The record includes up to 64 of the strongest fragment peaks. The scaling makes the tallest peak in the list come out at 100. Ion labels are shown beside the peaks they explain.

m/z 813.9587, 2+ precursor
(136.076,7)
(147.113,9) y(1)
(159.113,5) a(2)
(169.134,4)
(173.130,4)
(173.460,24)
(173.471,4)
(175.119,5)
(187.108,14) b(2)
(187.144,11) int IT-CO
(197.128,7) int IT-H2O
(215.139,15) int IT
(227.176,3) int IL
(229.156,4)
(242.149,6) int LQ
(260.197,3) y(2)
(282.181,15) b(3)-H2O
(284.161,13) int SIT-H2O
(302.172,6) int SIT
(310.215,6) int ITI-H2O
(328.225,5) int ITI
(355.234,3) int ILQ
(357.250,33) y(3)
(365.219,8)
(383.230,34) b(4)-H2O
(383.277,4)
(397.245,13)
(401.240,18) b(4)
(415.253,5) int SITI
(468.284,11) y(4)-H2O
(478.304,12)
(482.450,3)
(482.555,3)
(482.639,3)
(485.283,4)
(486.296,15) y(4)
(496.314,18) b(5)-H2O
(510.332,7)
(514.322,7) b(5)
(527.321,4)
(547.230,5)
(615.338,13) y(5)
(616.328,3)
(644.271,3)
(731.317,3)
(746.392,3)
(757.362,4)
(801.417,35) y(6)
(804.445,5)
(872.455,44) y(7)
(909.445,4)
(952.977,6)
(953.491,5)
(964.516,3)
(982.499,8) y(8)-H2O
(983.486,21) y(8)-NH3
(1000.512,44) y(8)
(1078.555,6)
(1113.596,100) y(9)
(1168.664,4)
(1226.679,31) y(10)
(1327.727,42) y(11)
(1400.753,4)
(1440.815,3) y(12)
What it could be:
  VSITILQAWEEPLK (confidence 99%)
Calculated mass: 1625.9029 Da
Mass error: -0.0 ppm
Bonds covered: 12 of 13
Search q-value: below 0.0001
Protein: Prolactin-3B1 (Prl3b1, P09586)
Protein's organism: Mus musculus
Residues whose order the peaks leave open: V1-S2

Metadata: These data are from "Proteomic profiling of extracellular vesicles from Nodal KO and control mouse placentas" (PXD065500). Source organism: Mus musculus. Sample conditions: material: placental extracellular vesicles; time: embryonic day 10.5; extract: size exclusion chromatography EVs, gel band. Digestion protease: trypsin. Recorded on Orbitrap Fusion.